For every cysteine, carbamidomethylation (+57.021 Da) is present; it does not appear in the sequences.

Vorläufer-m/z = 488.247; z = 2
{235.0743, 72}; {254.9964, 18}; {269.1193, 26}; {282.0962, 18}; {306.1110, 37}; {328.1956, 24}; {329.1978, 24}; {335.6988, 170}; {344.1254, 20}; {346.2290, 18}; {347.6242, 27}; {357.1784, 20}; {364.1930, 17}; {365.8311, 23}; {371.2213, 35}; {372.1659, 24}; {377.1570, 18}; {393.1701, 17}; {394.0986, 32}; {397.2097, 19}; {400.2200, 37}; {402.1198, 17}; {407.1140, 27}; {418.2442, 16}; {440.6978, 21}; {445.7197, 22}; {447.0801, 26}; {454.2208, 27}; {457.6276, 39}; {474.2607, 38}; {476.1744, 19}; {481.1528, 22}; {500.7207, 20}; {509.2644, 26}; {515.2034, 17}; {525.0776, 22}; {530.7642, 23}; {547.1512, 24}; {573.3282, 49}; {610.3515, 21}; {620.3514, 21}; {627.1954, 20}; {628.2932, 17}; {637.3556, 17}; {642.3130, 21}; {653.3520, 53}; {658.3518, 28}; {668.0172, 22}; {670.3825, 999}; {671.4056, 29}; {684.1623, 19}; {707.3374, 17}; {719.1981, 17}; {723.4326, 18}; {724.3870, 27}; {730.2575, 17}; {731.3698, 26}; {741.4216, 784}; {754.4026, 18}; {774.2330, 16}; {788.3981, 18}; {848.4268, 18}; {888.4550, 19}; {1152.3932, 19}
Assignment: SM[Oxidation]APVEGLR
How sure: very strong, 99%
Elemental formula: C40H70N12O14S; Matched intensity: 67%; Cleavages seen: 5 of 8; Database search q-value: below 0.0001; Protein match: NLR family pyrin domain containing 13 (NLRP13, G3MYV6); Position in protein: 711-719; Taxon: Bos taurus; Measured neutral mass: 974.479 Da; Residues the ladder does not order: E6-R9
Assignments:
  235.0743 b2
  306.1110 b3
  328.1956 y3-NH3
  335.6988 y6^2
  371.2213 y7^2
  474.2607 y4
  573.3282 y5
  653.3520 y6-NH3
  670.3825 y6
  724.3870 y7-NH3
  741.4216 y7
  888.4550 y8

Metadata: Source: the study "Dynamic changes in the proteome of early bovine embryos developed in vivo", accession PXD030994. Species of origin: Bos taurus. The sample: strain: Holstein (donor dams); material: pooled embryos; setting: developed in vivo; time: 8-12 cell stage. Protease used: trypsin. The instrument in this experiment was timsTOF Pro.